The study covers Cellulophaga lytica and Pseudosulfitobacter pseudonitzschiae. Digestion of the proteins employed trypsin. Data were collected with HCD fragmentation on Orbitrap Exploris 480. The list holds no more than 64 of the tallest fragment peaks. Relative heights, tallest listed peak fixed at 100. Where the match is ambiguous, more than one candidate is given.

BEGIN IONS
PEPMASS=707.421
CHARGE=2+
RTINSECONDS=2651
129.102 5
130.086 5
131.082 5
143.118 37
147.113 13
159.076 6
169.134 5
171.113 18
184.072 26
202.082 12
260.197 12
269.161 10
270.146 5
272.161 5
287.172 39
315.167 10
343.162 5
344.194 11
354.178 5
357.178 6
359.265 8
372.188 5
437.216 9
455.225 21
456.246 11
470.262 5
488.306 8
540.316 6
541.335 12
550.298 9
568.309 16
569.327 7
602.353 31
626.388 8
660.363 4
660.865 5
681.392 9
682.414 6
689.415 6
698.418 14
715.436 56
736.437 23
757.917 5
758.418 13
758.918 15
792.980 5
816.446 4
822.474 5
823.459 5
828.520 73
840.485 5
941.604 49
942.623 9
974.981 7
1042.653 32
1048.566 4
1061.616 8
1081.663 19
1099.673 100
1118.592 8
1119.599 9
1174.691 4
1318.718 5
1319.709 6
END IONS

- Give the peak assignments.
  147.113: y1 +K
260.197: y2 +I
359.265: y3 +V
488.306: y4 +E
602.353: y5 +N
715.436: y6 +L
828.520: y7 +L
941.604: y8 +L
1042.653: y9 +T
1099.673: y10 +G
202.082: b3 +GSG
315.167: b4 +I
372.188: b5 +G
129.102: y1-H2O
130.086: y1-NH3
1081.663: y10-H2O
541.335: y10-H2O++
626.388: y12-H2O++
184.072: b3-H2O
354.178: b5-H2O
455.225: b6-H2O
568.309: b7-H2O
681.392: b8-H2O
287.172: a4
344.194: a5
698.418: prec-H2O++
131.082: int(GT-CO)
143.118: int(GI-CO)
159.076: int(GT)
171.113: int(GI)
272.161: int(IGT)
343.162: int(NEV)
357.178: int(LNE)
456.246: int(LNEV)
470.262: int(LLNE)

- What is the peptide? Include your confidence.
  GSGIGTLLLNEVIK (confidence 99%)

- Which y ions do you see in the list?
  y1, y2, y3, y4, y5, y6, y7, y8, y9 and y10.